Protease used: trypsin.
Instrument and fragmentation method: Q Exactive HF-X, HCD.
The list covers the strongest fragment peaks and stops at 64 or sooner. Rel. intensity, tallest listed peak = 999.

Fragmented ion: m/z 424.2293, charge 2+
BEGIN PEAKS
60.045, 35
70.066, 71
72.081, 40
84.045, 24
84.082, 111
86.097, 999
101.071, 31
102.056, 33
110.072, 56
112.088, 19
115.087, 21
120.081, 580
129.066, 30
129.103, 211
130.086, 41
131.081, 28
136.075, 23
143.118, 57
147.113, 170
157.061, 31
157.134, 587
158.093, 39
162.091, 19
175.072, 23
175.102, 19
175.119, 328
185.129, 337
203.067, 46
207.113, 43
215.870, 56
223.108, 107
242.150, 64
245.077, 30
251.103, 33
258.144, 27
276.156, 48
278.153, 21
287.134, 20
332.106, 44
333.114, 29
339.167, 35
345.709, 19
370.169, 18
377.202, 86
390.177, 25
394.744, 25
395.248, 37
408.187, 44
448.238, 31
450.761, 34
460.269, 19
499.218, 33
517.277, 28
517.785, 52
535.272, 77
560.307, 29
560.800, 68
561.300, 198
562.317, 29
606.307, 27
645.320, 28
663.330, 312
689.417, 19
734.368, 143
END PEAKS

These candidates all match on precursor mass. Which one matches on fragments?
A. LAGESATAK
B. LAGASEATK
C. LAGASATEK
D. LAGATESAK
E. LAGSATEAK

LAGASATEK, listed as C. b and y ions that find a matching peak: 6 for A, 8 for B, 10 for C, 7 for D and 7 for E.

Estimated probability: 0.99
Fragment matches:
* 86.097 = immonium L/I
* 157.134 = a2+
* 185.129 = b2+
* 663.330 = y7+
* 129.103 = y1-H2O+
* 147.113 = y1+
* 734.368 = y8+
* 84.082 = immonium K-NH3
* 377.202 = y3+
* 535.272 = y5+
* 242.150 = b3+
* 276.156 = y2+
* 130.086 = y1-NH3+
* 60.045 = immonium S
* 102.056 = immonium E
* 448.238 = y4+
* 101.071 = internal-AG-CO
* 129.066 = internal-AG
* 645.320 = y7-H2O+
* 606.307 = y6+
* 258.144 = y2-H2O+
* 84.045 = immonium E-H2O
* 287.134 = internal-AGAS